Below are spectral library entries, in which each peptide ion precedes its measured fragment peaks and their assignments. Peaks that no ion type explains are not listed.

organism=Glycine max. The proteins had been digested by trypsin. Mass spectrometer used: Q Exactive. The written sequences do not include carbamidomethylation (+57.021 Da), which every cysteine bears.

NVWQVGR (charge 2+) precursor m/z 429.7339
1) 645.35 = 399 "y5"
2) 459.27 = 205 "y4"
3) 442.24 = 120 "y4-17"
4) 441.26 = 54 "y4-18"
5) 331.21 = 150 "y3"
6) 315.15 = 124 "internal WQ"
7) 314.18 = 60 "y3-17"
8) 232.14 = 99 "y2"
9) 215.12 = 76 "y2-17"
10) 214.12 = 125 "b2"
11) 197.09 = 23 "b2-17"
12) 186.12 = 1000 "a2"
13) 175.12 = 304 "y1"
14) 159.09 = 435 "immonium W"
15) 158.09 = 112 "y1-17"
16) 112.09 = 82 "immonium R-17"
17) 101.07 = 62 "immonium Q"
18) 87.06 = 100 "a1"
19) 84.04 = 94 "immonium Q-17"
20) 72.08 = 868 "immonium V"
Probability correct: 99%